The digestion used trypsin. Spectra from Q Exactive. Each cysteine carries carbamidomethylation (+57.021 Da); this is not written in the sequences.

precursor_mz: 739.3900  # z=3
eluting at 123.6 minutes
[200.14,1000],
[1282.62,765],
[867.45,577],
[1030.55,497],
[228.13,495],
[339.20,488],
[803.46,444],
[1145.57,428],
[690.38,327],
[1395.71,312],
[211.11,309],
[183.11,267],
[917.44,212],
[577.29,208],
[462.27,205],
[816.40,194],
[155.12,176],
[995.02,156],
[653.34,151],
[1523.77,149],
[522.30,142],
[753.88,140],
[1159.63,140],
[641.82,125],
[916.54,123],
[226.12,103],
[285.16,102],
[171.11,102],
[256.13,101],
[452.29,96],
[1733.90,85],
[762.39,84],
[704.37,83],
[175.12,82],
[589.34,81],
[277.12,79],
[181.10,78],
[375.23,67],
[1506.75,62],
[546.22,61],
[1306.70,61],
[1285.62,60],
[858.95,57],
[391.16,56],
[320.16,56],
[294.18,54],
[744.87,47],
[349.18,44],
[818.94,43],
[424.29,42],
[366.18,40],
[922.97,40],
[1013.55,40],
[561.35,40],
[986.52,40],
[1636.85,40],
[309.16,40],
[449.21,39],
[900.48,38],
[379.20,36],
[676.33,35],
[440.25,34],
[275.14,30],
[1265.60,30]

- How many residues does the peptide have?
  Residues: 19.

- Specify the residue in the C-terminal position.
  R, arginine.

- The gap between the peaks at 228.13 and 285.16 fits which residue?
  The distance between the peaks is 57.03, which fits the residue mass of glycine (G), 57.02.

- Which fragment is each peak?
  175.12  y1 +R
375.23  y3 +LS
522.30  y4 +F
653.34  y5 +M
816.40  y6 +Y
1145.57  y9 +DLT
1282.62  y10 +H
641.82  y10²⁺
1395.71  y11 +I
1523.77  y12 +Q
762.39  y12²⁺
1636.85  y13 +I
818.94  y13²⁺
1733.90  y14 +P
867.45  y14²⁺
995.02  y17²⁺ +GPT
228.13  b2 +NL
285.16  b3 +G
1265.60  y10-NH3
753.88  y12-NH3²⁺
858.95  y14-NH3²⁺
211.11  b2-NH3
200.14  a2
171.11  LG internal
256.13  GPT internal
339.20  PIQ internal
366.18  IHD internal
440.25  TPIQ internal
452.29  PIQI internal
589.34  PIQIH internal
704.37  PIQIHD internal

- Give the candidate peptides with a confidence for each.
  NLGPTPIQIHDLTYMFLSR, 0.99

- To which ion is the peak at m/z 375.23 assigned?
  The identity of the m/z 375.23 peak is y3: the last 3 residues (LSR), charge 1+.

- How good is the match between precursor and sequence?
  m/z calculated: 739.3893. Resulting error: +1.0 ppm.

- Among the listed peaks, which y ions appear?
  y1, y3, y4, y5, y6, y9, y10, y11, y12, y13, y14 and y17.